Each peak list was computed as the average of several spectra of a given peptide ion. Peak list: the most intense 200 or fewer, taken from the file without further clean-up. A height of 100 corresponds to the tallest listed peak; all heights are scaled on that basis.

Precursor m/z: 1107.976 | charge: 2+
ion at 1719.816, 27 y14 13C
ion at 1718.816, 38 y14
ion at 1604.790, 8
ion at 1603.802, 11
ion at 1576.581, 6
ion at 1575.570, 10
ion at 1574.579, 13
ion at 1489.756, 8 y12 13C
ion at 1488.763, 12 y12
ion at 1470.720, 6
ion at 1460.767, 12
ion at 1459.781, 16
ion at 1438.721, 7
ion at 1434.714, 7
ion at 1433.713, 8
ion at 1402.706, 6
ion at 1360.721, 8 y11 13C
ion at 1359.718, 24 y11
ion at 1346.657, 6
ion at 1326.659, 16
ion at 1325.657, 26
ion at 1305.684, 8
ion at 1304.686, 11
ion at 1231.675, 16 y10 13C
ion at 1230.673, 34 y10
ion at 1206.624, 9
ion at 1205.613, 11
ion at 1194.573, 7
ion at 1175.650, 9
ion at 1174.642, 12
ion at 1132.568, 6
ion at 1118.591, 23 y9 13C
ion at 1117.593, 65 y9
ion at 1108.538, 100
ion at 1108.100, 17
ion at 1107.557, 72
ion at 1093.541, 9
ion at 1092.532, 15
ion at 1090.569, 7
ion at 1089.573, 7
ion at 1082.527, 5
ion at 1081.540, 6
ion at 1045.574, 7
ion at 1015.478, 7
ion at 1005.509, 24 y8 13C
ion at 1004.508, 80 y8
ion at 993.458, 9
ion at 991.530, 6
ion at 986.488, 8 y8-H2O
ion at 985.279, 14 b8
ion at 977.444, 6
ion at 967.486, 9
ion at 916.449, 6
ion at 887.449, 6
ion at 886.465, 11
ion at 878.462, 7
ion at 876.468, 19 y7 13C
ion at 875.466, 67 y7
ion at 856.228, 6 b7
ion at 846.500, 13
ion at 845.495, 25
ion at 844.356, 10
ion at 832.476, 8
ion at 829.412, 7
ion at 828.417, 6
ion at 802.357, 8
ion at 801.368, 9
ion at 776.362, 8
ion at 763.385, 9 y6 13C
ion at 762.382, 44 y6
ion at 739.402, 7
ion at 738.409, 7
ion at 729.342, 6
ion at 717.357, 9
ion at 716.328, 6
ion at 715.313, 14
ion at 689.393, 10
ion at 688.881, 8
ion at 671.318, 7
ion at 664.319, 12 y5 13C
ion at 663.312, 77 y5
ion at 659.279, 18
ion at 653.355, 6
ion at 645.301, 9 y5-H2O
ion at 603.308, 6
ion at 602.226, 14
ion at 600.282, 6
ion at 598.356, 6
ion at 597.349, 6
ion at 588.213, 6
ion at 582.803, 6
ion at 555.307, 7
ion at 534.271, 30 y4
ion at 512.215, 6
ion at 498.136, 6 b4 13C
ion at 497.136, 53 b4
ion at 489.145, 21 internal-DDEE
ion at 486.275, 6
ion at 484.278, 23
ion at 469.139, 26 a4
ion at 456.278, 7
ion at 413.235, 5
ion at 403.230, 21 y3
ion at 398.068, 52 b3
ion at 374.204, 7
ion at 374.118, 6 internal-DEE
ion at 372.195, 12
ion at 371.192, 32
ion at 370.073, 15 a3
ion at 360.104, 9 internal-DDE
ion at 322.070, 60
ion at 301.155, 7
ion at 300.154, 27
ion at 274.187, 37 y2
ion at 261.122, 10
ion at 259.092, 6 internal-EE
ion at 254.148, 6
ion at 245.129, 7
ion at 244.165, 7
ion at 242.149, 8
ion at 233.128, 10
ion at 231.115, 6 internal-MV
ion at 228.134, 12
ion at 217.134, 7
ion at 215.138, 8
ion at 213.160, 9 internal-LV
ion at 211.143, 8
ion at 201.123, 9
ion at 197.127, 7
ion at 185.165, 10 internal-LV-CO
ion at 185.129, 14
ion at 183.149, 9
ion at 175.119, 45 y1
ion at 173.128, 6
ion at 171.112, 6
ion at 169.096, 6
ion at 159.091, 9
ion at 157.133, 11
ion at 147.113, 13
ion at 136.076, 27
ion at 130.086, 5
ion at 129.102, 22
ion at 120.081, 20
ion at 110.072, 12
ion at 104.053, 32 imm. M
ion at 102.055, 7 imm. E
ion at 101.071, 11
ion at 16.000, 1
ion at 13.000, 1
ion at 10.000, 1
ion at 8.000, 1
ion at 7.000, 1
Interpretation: C[Trioxidation]DMVDDEELLELVEMEVR [high]
Backbone bonds with an ion: 14 of 17

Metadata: The sample under study is from Escherichia coli. Which fragmentation method? HCD.